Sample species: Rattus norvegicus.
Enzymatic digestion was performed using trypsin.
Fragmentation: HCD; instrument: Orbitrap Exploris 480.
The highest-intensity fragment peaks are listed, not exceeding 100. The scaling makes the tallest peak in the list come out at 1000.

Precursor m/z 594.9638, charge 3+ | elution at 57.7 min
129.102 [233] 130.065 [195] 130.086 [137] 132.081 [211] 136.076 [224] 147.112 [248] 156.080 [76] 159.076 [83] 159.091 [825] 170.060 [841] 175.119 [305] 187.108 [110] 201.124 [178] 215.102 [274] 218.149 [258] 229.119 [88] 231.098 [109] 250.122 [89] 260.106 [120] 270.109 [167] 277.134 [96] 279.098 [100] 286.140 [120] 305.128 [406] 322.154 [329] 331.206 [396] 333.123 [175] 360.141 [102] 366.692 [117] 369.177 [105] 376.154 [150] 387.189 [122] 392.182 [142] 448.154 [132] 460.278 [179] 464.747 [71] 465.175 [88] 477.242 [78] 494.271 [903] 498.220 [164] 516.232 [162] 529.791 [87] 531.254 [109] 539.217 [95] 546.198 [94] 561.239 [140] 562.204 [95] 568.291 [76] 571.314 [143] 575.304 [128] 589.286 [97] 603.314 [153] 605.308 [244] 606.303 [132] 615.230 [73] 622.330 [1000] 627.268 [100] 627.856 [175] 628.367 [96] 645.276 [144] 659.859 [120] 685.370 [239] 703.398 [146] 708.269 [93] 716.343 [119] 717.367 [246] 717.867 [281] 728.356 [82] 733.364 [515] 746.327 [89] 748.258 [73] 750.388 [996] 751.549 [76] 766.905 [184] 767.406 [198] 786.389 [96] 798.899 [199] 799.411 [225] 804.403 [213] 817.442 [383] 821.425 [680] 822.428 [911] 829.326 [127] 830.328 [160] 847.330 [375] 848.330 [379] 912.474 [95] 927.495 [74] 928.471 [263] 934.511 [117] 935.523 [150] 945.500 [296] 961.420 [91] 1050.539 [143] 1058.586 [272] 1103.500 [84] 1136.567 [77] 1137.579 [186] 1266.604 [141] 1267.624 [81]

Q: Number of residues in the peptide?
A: 14 residues.

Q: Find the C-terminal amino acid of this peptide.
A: Lysine, symbol K.

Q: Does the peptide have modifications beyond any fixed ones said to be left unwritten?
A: Yes (oxidation on M5).

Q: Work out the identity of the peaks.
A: y1+ +K (147.112), y2+ +A (218.149), y4+ +EL (460.278), y5+ +D (575.304), y6+ +K (703.398), y7+ +N (817.442), y8+ +Q (945.500), y9+ +I (1058.586), y9++ (529.791), y10++ +M[Oxidation] (603.314), y11++ +L (659.859), y12++ +D (717.367), y13++ +Y (798.899), b3+ +WYD (465.175), y1-H2O+ (129.102), y1-NH3+ (130.086), y2-NH3+ (201.124), y8-H2O+ (927.495), y8-NH3+ (928.471), y8-NH3++ (464.747), y10-CH4SO++ (571.314), y11-CH4SO++ (627.856), y12-CH4SO++ (685.370), y13-CH4SO++ (766.905), a2+ (322.154), parent-NH3+++ (589.286), internal DLM[Oxidation] (376.154), internal YDL (392.182), internal YDLM[Oxidation] (539.217), Imm-Y (136.076), Imm-W (159.091), y12++ isotope (717.867), y13-CH4SO++ isotope (767.406)

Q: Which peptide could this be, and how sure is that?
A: WYDLM[Oxidation]IQNKDELAK (confident)
Probable co-eluting peptide: VDATEESDLAQQYGVR, 3+, precursor 594.28. Ions: y1+ (175.119), b2+ (215.102), b3+ (286.140), b4+ (387.189), y4+ (494.271), b5+ (516.232), y5+ (622.330), b6+ (645.276), y6+ (750.388), y7+ (821.425), b8+ (847.330), y8+ (934.511), y10+ (1136.567)